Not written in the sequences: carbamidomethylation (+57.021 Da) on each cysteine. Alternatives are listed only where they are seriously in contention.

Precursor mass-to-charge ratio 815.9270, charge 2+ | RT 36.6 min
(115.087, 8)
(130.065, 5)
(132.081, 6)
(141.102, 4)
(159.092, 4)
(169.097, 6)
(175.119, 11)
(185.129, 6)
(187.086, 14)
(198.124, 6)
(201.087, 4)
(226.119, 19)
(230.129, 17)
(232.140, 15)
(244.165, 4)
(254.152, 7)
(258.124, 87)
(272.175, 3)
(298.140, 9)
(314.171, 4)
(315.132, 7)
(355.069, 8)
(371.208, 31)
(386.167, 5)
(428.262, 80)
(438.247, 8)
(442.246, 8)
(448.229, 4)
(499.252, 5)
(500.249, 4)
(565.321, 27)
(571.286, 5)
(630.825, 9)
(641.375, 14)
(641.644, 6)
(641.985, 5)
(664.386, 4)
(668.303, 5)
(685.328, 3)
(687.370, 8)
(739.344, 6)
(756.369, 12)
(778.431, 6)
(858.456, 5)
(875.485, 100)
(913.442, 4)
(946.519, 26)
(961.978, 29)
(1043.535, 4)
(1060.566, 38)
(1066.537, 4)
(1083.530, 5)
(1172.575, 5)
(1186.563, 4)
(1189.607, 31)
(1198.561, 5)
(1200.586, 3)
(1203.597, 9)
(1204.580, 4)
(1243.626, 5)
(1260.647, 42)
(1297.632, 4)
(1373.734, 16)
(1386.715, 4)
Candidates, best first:
  AWLAENAPNVHPVGR - near certain
Modified residues: none
Molecular formula: C73H111N23O20
Calculated monoisotopic mass: 1629.8376 Da
Error: +1.1 ppm
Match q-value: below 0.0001
Source protein: Adrenodoxin reductase (FRAAL2849, Q0RLW0)
Species: Frankia alni
Measured neutral mass: 1629.839 Da
Order taken from the database: A1-W2, P12-V13
Annotation: 175.12 y1 | 232.14 y2 | 428.26 y4 | 565.32 y5 | 664.39 y6 | 778.43 y7 | 875.49 y8 | 438.25 y8(2+) | 946.52 y9 | 1060.57 y10 | 1189.61 y11 | 1260.65 y12 | 630.83 y12(2+) | 1373.73 y13 | 687.37 y13(2+) | 258.12 b2 | 371.21 b3 | 442.25 b4 | 571.29 b5 | 685.33 b6 | 756.37 b7 | 1066.54 b10 | 1203.60 b11 | 858.46 y8-NH3 | 1043.54 y10-NH3 | 1172.58 y11-NH3 | 1243.63 y12-NH3 | 668.30 b6-NH3 | 739.34 b7-NH3 | 1186.56 b11-NH3 | 230.13 a2 | 141.10 internal AP-CO | 169.10 internal AP | 185.13 internal LA | 201.09 internal AE | 254.15 internal PVG | 314.17 internal LAE | 315.13 internal AEN | 386.17 internal AENA | 448.23 internal PNVH | 500.25 internal WLAE | 159.09 immonium W

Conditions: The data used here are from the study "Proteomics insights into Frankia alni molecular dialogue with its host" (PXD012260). The material is from Frankia alni ACN14a. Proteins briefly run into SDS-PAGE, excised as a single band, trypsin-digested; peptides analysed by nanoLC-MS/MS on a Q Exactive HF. The sample: strain: ACN14a. The digesting enzyme was trypsin.